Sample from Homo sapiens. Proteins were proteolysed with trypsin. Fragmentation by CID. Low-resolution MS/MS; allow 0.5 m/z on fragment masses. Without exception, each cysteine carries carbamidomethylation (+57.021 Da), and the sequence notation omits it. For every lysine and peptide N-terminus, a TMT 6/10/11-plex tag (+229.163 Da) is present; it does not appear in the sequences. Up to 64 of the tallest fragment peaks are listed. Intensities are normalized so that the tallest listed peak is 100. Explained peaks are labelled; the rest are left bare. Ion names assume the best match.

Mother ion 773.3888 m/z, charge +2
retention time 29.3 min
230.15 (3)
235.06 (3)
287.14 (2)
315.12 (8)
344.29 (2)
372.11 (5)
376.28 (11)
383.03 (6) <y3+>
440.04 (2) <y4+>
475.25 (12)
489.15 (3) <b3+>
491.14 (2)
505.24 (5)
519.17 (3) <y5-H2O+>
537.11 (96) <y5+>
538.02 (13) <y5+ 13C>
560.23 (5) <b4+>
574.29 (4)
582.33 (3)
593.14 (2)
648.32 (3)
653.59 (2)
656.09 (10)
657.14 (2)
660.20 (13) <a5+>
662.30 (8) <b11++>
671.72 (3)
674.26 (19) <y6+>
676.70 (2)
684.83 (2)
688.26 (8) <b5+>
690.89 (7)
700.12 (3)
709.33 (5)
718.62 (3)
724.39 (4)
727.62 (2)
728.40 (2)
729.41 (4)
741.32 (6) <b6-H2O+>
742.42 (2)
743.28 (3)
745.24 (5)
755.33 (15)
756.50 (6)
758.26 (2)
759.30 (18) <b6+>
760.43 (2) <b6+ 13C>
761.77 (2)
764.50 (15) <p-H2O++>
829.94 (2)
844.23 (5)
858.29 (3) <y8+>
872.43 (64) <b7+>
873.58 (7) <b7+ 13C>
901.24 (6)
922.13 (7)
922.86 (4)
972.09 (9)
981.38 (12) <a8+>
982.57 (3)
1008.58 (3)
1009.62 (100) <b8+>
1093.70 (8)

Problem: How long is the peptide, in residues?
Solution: Residues: 13.

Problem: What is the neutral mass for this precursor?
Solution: 1544.763 Da; that is (m/z − 1.00728) times 2.

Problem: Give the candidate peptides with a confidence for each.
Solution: TSAAQAIHPGCGF (99%)